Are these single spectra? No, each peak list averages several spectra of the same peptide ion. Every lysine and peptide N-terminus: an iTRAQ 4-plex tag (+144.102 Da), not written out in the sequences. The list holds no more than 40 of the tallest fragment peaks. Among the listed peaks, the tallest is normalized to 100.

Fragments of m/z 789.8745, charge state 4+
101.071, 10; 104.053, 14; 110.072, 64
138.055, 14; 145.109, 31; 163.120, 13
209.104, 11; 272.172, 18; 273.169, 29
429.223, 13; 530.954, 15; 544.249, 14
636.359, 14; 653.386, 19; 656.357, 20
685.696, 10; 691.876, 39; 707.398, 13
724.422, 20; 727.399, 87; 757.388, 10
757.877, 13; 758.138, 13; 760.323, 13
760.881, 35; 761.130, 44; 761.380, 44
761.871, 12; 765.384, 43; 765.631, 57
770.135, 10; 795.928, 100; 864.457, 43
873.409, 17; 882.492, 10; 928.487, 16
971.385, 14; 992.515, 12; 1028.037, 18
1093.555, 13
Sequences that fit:
1) QSS(+79.97)DSELMAQQHHAASTGLASAAGPARPR 0.45
2) QS(+79.97)SDSELMAQQHHAASTGLASAAGPARPR 0.45
3) QSSDS(+79.97)ELMAQQHHAASTGLASAAGPARPR 0.05
Source protein: SH3 and multiple ankyrin repeat domains protein 3 (Shank3, Q4ACU6)
Position in protein: 1436-1464
Identified fragments, assuming the first:
m/z 101.071: imm. Q
m/z 104.053: imm. M
m/z 110.072: imm. H
m/z 145.109: whole tag
m/z 209.104: internal HA
m/z 272.172: y(2)
m/z 273.169: b(1)
m/z 429.223: b(3)-H3PO4
m/z 530.954: y(17)³⁺
m/z 544.249: b(4)-H3PO4
m/z 636.359: y(6)-NH3
m/z 653.386: y(6)
m/z 656.357: y(14)²⁺
m/z 685.696: y(21)³⁺
m/z 691.876: y(15)²⁺
m/z 707.398: y(7)-NH3
m/z 724.422: y(7)
m/z 727.399: y(16)²⁺
m/z 760.323: b(6)-H3PO4
m/z 765.384: prec-H3PO4⁴⁺
m/z 765.631: prec-H3PO4⁴⁺ 13C
m/z 795.928: y(17)²⁺
m/z 864.457: y(18)²⁺
m/z 873.409: b(7)-H3PO4
m/z 882.492: y(9)
m/z 928.487: y(19)²⁺
m/z 971.385: b(7)
m/z 992.515: y(20)²⁺
m/z 1028.037: y(21)²⁺
m/z 1093.555: y(22)²⁺

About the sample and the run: Sample source (organism): Mus musculus. MS2 fragmentation method: HCD.